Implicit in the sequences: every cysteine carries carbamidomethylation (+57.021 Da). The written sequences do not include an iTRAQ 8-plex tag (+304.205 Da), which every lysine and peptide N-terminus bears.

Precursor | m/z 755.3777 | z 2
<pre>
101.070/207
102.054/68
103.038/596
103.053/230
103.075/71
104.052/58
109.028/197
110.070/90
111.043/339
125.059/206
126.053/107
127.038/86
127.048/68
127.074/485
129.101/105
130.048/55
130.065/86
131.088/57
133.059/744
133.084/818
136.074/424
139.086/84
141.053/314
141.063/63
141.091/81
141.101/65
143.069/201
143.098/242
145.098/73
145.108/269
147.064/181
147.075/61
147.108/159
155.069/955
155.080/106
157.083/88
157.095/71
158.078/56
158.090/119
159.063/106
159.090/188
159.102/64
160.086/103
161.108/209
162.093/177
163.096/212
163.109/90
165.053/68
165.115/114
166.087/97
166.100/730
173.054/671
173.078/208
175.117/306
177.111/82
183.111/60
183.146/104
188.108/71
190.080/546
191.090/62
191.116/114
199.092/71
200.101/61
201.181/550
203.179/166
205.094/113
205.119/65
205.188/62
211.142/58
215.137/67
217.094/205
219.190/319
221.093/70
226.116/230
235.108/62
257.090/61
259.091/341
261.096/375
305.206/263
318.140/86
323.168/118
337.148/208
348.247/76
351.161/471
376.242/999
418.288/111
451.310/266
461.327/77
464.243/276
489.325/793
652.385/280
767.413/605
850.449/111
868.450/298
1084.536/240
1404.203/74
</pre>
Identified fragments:
- y1, 133.059
- immonium Y, 136.074
- y2-NH3, 173.054
- y2, 190.080
- cleaved tag, 305.206
- y3, 337.148
- a1, 348.247
- b1, 376.242
- a2, 461.327
- b2, 489.325
- b3, 652.385
- b4, 767.413
- b5-H2O, 850.449
- b5, 868.450
- b7-H2O, 1084.536
Suggested sequence: AIYDTFSAFGN (prob. 0.99)
Mods: only the fixed ones | Chemical formula: C63[13C]7H100N15[15N]O21 | Monoisotopic mass: 1508.7454 Da | Precursor error: -3.0 ppm | Matched intensity: 30% | Observed mass: 1508.741 Da | Residues the ladder does not order: F6-A8

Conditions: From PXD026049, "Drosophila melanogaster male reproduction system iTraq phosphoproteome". Sample: Drosophila melanogaster. Male reproductive systems (testis, accessory gland, ejaculatory duct and bulb) dissected; proteins extracted, digested, iTRAQ-labelled, phosphopeptides enriched with TiO2; LC-MS/MS on Q Exactive HF. Conditions of this sample: material: male reproductive system (testis, accessory gland, ejaculatory duct, ejaculatory bulb); extract: TiO2 phosphopeptide enrichment; mixed conditions: Wolbachia wMel-infected and uninfected males, 3 replicates each. Digestion: trypsin. Fragmentation was carried out by HCD, with Q Exactive HF as the instrument.